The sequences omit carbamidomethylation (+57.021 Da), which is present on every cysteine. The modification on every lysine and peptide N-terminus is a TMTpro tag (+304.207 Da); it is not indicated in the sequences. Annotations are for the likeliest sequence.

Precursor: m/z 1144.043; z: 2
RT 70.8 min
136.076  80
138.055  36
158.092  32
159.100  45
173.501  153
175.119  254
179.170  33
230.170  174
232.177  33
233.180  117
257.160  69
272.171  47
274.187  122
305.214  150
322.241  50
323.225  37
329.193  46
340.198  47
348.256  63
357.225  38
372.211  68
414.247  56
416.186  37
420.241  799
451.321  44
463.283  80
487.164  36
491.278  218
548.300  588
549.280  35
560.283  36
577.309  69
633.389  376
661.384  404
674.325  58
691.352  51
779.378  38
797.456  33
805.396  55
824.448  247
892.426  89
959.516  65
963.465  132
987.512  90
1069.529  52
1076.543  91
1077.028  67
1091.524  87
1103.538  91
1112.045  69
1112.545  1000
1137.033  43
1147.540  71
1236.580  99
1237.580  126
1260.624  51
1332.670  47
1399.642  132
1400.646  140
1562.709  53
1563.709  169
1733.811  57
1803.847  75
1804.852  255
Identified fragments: 136.076: immonium Y; 158.092: y1-NH3; 175.119: y1; 257.160: y2-NH3; 274.187: y2; 305.214: whole tag; 357.225: y3-CH4SO; 414.247: y4-CH4SO; 420.241: b1; 463.283: a2; 487.164: internal YYC; 491.278: b2; 548.300: b3; 577.309: y5-CH4SO; 633.389: a4; 661.384: b4; 691.352: y6-CH4SO; 805.396: y7-CH4SO; 824.448: b5; 892.426: y8-CH4SO; 959.516: a6; 963.465: y9-CH4SO; 987.512: b6; 1076.543: y10-CH4SO; 1112.045: parent-CH4SO^2; 1147.540: b7; 1236.580: y11-CH4SO; 1237.580: y11-CH4SO iso1; 1260.624: b8; 1399.642: y12-CH4SO; 1400.646: y12-CH4SO iso1; 1562.709: y13-CH4SO; 1803.847: y16-CH4SO
Likeliest peptide: DAGIYYCLASNNYGM(+15.99)VR
Probability: 99%
Also possible: none close
Modifications: oxidation on M15; Molecular formula: C93[13C]7H152N24[15N]2O31S2; Share of listed intensity explained: 62%; Order not shown by the fragments: A9-M15

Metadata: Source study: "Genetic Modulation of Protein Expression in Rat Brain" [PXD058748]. The sample was obtained from Rattus norvegicus. Sample conditions: material: whole brain. The protease used was trypsin. MS2 spectra: HCD, acquired on Orbitrap Fusion.